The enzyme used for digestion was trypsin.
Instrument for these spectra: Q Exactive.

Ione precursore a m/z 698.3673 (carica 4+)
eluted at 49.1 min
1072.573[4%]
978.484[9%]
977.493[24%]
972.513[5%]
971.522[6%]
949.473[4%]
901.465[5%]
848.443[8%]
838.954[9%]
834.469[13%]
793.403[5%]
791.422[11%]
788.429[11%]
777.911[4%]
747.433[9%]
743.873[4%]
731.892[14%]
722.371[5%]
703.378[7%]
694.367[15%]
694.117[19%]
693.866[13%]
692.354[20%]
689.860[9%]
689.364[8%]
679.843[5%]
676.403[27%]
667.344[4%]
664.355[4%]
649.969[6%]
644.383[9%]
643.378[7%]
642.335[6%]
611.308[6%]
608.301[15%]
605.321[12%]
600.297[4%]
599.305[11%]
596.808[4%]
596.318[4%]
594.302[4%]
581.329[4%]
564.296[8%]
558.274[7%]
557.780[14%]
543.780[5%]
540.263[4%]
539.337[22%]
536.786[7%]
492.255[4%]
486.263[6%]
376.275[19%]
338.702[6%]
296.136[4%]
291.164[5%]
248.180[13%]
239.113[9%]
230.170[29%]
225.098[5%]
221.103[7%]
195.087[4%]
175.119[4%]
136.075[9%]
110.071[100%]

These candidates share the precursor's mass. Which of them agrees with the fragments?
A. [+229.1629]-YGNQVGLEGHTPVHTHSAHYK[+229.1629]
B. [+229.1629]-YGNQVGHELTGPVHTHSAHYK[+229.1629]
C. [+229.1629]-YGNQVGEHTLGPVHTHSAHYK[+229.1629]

[+229.1629]-YGNQVGEHTLGPVHTHSAHYK[+229.1629], labeled C. Matched b and y ions: 17 for A, 20 for B and 23 for C.

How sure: very strong, 99%
What each peak is:
- 110.07: imm. H
- 136.08: imm. Y
- 221.10: int. HT-H2O
- 225.10: int. HS
- 230.17: whole tag
- 239.11: int. HT
- 296.14: int. HSA
- 338.70: y(3)(2+)
- 376.28: y(1)
- 486.26: y(6)(2+)
- 536.79: y(7)(2+)
- 539.34: y(2)
- 557.78: b(8)(2+)
- 564.30: b(3)
- 596.32: y(8)-H2O(2+)
- 596.81: y(8)-NH3(2+)
- 605.32: y(8)(2+)
- 608.30: b(9)(2+)
- 664.36: a(4)
- 667.34: y(16)(3+)
- 676.40: y(3)
- 692.35: b(4)
- 693.87: prec-H2O(4+)
- 694.12: prec-NH3(4+)
- 694.37: y(10)-H2O(2+)
- 703.38: y(10)(2+)
- 731.89: y(11)(2+)
- 747.43: y(4)
- 788.43: y(12)(2+)
- 791.42: b(5)
- 834.47: y(5)
- 838.95: y(13)(2+)
- 848.44: b(6)
- 901.47: b(15)-H2O(2+)
- 971.52: y(6)
- 977.49: b(7)
- 1072.57: y(7)